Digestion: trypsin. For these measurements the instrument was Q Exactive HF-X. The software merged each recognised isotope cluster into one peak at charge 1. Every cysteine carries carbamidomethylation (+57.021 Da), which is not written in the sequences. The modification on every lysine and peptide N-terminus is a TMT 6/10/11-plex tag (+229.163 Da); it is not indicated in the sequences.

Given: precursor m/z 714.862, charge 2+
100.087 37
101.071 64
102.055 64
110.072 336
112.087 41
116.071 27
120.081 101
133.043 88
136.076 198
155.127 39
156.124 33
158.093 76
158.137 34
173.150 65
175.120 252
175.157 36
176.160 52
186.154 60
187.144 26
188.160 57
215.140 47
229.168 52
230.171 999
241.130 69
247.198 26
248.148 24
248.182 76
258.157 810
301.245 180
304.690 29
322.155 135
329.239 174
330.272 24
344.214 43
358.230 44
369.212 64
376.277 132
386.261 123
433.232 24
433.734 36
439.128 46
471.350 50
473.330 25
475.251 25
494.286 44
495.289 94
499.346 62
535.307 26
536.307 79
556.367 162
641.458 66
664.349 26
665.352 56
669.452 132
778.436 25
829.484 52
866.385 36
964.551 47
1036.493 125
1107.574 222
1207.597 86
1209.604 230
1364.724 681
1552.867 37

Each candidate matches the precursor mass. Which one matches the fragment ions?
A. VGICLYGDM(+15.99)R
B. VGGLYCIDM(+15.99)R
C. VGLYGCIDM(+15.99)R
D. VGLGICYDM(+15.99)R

Answer: D
Ion matches (b and y): 6 for A, 6 for B, 6 for C and 9 for D.

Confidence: firm
Peak assignments:
112.087 immonium R-17
133.043 immonium C(cam)
136.076 immonium Y
158.093 y1-17
175.120 y1
230.171 intact tag
258.157 y2-64
301.245 a1
322.155 y2
329.239 b1
386.261 b2
439.128 int. CYD
471.350 a3
499.346 b3
556.367 b4
641.458 a5
669.452 b5
829.484 b6
866.385 y7-64
1036.493 y9-64
1107.574 b8